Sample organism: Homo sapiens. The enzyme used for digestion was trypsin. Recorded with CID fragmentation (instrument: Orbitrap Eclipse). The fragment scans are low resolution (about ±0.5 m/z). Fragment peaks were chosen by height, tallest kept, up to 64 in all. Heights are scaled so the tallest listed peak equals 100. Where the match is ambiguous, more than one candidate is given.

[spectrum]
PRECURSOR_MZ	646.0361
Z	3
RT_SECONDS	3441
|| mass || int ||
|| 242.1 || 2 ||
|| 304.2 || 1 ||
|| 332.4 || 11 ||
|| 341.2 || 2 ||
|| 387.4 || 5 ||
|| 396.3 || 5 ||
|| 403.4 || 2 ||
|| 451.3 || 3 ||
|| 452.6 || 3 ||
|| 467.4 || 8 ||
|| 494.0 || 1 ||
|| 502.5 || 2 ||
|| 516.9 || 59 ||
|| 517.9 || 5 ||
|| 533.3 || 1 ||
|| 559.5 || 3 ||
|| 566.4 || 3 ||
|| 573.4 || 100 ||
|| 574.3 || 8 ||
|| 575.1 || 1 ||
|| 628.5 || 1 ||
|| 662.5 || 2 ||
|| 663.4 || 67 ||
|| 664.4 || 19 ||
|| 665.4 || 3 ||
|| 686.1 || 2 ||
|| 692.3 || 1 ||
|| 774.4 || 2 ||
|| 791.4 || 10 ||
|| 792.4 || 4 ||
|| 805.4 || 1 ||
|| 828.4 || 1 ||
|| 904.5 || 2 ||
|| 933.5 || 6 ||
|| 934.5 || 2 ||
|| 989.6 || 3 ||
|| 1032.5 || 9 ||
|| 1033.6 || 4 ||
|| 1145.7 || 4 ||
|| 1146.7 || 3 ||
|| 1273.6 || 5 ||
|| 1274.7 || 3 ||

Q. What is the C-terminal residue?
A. Lysine, symbol K.

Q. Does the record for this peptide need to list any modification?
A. Yes. To be listed: a TMTpro tag on the N-terminus and a TMTpro tag on K11.

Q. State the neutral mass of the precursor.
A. 1935.086 Da, from (m/z − 1.00728) × 3.

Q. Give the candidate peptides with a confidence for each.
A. [TMTpro]-EEELQVIQPDK[TMTpro]
Estimated probability: 99%

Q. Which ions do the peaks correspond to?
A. 573.4 b7^2+, 663.4 y3, 516.9 b6^2+, 664.4 y3 isotope, 332.4 y3^2+, 791.4 y4, 1032.5 b6, 467.4 b5^2+, 933.5 b5, 396.3 y4^2+, 1273.6 b8, 1033.6 b6 isotope, 1145.7 b7, 792.4 y4 isotope, 451.3 y1, 452.6 y5^2+, 1274.7 b8 isotope, 1146.7 b7 isotope, 934.5 b5 isotope, 774.4 y4-NH3, 904.5 y5, 805.4 b4, 692.3 b3